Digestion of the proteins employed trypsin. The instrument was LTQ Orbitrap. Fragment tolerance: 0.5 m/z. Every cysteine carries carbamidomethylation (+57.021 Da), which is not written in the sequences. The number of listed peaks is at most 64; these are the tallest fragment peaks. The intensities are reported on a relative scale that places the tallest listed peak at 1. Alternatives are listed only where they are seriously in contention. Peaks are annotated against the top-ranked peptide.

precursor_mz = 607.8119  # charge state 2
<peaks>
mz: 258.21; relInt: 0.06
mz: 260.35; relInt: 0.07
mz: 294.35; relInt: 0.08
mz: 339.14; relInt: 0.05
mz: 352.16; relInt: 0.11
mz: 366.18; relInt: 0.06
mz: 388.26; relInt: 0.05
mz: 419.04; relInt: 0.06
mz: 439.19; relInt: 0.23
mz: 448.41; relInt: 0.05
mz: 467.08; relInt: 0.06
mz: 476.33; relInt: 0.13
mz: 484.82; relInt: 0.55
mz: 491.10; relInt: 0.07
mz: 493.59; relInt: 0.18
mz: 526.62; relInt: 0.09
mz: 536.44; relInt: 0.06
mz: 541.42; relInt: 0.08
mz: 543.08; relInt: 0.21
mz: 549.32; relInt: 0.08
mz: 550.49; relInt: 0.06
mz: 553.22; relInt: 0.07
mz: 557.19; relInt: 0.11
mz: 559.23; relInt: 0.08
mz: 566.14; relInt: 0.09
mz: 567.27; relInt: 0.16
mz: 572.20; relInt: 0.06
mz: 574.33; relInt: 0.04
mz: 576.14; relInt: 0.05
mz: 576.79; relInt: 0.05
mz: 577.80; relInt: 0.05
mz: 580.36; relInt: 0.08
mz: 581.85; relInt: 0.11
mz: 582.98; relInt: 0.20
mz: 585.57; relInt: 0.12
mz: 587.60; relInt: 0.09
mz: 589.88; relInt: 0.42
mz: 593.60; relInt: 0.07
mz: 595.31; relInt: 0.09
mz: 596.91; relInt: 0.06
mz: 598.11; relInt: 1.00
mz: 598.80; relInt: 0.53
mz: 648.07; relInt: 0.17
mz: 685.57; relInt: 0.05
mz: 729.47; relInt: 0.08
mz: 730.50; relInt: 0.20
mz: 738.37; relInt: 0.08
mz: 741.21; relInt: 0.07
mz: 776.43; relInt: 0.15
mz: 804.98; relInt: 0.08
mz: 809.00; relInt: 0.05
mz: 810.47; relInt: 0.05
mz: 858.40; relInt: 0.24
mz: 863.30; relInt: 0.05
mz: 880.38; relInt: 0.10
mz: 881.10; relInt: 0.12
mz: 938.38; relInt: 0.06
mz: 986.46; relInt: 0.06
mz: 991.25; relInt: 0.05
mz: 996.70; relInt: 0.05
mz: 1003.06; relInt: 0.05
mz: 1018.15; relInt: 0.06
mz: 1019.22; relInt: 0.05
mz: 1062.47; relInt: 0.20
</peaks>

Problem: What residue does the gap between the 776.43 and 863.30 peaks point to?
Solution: The observed gap, 86.87, agrees with the residue mass of serine (S), 87.03.

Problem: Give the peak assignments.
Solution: b3-H2O 339.14; y3 352.16; y4 439.19; b4-H2O 467.08; y8-H2O++ 484.82; y5-H2O 549.32; y5 567.27; parent-H2O++ 598.80; b6 776.43; y7 858.40; b7 863.30; y8 986.46; b9 1062.47

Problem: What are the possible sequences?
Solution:
#1 DLQQYQSQAK[Label:13C(6)] - 99%

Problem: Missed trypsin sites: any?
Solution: Zero.

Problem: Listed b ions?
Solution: b6, b7 and b9.

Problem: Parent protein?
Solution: Vesicle-trafficking protein SEC22b (Sec22b, O08547), residues 29 to 38.

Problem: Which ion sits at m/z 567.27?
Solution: The annotation at m/z 567.27 is y5, which stands for the last 5 residues (QSQAK), charge 1+.